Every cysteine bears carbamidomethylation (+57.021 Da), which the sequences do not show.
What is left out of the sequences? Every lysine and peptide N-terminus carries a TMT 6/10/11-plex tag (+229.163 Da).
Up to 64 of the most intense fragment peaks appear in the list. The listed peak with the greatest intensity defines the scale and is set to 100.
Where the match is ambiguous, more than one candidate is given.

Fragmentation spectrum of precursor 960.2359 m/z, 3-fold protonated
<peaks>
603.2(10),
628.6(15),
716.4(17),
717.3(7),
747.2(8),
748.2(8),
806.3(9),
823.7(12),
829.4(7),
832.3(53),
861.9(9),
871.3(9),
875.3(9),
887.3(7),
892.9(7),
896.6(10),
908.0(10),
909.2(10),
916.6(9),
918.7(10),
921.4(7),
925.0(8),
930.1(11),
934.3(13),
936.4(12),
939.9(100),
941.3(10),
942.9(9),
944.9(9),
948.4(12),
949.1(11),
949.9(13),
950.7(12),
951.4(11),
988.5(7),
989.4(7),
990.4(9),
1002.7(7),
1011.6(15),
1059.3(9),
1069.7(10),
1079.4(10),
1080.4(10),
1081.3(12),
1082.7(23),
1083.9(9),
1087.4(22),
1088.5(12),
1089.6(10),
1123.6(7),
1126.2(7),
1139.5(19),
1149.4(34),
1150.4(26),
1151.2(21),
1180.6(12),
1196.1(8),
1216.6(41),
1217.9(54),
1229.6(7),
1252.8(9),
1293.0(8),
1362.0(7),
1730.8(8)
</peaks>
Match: YQLLQLVEPFGVIS(-h2o)NHLILNK (confidence 80%); anything else (confidence 20%)
Peak annotations:
* 832.3 = y13(2+)
* 1216.6 = b8
* 1149.4 = y8
* 1150.4 = y8 M+1
* 1087.4 = b7
* 716.4 = y4
* 1088.5 = b7 M+1
* 896.6 = y14(2+)
* 1080.4 = y7
* 603.2 = y3
* 875.3 = b5
* 747.2 = b4
* 829.4 = y5
* 988.5 = b6
* 717.3 = y4 M+1
* 1002.7 = y16(2+)
* 1123.6 = y18(2+)
* 887.3 = y14-H2O(2+)

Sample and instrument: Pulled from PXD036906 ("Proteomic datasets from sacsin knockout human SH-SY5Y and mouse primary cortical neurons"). Source species: Mus musculus. Digest: trypsin. Dissociation method: CID. Fragment m/z values are accurate only to about 0.5.